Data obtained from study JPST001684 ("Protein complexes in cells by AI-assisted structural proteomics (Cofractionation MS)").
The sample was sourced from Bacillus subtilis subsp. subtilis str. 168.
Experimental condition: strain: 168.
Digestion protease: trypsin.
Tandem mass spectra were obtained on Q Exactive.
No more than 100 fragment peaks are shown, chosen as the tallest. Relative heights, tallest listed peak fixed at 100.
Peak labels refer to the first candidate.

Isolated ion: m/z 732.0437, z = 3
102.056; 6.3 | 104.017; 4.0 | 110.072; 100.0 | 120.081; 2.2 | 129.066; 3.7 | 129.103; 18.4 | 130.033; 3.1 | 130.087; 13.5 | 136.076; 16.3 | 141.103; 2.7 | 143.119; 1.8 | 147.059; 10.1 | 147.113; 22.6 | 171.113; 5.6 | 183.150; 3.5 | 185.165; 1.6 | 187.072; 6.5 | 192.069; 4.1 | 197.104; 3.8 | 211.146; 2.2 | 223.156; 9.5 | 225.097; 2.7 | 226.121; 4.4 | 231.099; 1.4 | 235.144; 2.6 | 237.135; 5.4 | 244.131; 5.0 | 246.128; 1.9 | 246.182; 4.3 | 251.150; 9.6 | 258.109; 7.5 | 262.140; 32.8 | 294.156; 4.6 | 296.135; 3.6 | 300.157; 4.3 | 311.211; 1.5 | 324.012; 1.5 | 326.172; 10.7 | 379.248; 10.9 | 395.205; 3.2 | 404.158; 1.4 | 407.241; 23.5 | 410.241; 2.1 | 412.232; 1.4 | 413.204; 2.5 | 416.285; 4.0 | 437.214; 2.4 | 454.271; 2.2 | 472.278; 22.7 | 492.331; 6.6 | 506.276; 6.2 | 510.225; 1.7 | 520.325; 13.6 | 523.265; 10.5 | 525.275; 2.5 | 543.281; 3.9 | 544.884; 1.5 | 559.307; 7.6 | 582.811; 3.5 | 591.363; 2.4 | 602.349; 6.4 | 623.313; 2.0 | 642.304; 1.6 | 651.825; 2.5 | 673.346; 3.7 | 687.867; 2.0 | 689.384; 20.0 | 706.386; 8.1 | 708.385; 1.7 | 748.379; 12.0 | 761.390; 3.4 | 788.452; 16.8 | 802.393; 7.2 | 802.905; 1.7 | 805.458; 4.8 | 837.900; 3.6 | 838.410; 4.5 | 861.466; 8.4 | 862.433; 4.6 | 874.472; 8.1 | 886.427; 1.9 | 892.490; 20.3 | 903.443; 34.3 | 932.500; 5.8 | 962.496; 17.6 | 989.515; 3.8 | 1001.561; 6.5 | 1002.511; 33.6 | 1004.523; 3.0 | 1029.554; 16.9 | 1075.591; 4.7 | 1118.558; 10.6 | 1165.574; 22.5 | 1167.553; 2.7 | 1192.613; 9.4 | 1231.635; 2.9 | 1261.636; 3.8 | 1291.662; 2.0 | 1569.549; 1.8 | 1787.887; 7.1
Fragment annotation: 110.072 = Imm-H, 903.443 = y8+, 1002.511 = y9+, 262.140 = y2+, 407.241 = b4+, 472.278 = y4+, 147.113 = y1+, 1165.574 = y10+, 892.490 = b9+, 129.103 = y1-H2O+, 1029.554 = b10+, 136.076 = Imm-Y, 520.325 = b5+, 130.087 = y1-NH3+, 379.248 = a4+, 326.172 = internal-PID, 251.150 = internal-HI, 223.156 = internal-HI-CO, 1192.613 = b11+, 874.472 = b9-H2O+, 706.386 = b7+, 559.307 = y5+, 802.393 = y7+, 1787.887 = y16+, 492.331 = a5+, 187.072 = internal-AD, 1001.561 = a10+, 102.056 = Imm-E, 506.276 = b10-H2O++, 171.113 = b2+, 237.135 = internal-VH, 244.131 = y2-H2O+, 805.458 = b8+, 294.156 = internal-GVH, 300.157 = internal-IAD, 197.104 = internal-SH-CO, 673.346 = y6+, 837.900 = y15++, 183.150 = internal-PI-CO, 761.390 = b14++, 225.097 = internal-SH, 651.825 = y11++, 413.204 = internal-SPID, 437.214 = internal-HIAD, 591.363 = b6+, 454.271 = y4-H2O+, 211.146 = internal-PI, 687.867 = b13-H2O++, 143.119 = a2+, 231.099 = internal-TE
Likeliest peptide: LGVHIADVSHYVTENSPIDK
How sure: 99%
Modifications: none
Mass error: +1.2 ppm
Matched intensity: 71%
Protein: Ribonuclease R (rnr, O32231)
Protein positions: 283-302
Order not fixed by the main ion series: L1-G2, V3-H4, P17-I18